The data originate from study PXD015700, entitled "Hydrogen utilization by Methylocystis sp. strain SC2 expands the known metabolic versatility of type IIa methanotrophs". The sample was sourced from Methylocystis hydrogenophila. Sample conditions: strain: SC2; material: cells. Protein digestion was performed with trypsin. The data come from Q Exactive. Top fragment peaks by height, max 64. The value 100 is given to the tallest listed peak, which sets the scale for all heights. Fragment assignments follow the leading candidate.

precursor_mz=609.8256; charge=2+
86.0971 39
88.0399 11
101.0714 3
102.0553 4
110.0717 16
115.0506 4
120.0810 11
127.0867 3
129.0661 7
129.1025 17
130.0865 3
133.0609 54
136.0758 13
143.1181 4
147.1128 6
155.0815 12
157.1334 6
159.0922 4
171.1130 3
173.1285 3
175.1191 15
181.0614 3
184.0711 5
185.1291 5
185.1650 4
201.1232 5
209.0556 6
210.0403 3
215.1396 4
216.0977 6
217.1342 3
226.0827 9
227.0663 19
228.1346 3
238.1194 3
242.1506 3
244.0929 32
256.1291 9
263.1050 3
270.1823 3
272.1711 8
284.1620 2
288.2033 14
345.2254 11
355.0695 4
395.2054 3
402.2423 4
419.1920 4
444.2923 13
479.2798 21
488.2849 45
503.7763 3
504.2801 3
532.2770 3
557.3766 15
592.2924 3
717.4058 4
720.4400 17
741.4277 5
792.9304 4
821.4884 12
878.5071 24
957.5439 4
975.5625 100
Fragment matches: 175.1191 is y1, 288.2033 is y2, 345.2254 is y3, 444.2923 is y4, 557.3766 is y5, 720.4400 is y6, 821.4884 is y7, 878.5071 is y8, 975.5625 is y9, 488.2849 is y9^2, 244.0929 is b2, 402.2423 is y7-H2O^2, 957.5439 is y9-H2O, 479.2798 is y9-H2O^2, 226.0827 is b2-H2O, 227.0663 is b2-NH3, 88.0399 is a1, 216.0977 is a2, 127.0867 is PG-CO internal, 143.1181 is GL-CO internal, 155.0815 is PG internal, 171.1130 is GL internal, 238.1194 is PGT-H2O internal, 256.1291 is PGT internal, 270.1823 is LVG internal, 419.1920 is PGTY internal, 532.2770 is PGTYL internal, 86.0971 is imm L/I, 101.0714 is imm Q, 136.0758 is imm Y
Ranked matches: {"DQPGTYLVGLR": "99%"}
Mods: none; Calculated mass: 1217.6404 Da; Precursor mass error: -3.1 ppm; Explained intensity: 68%; Order not fixed by the main ion series: D1-Q2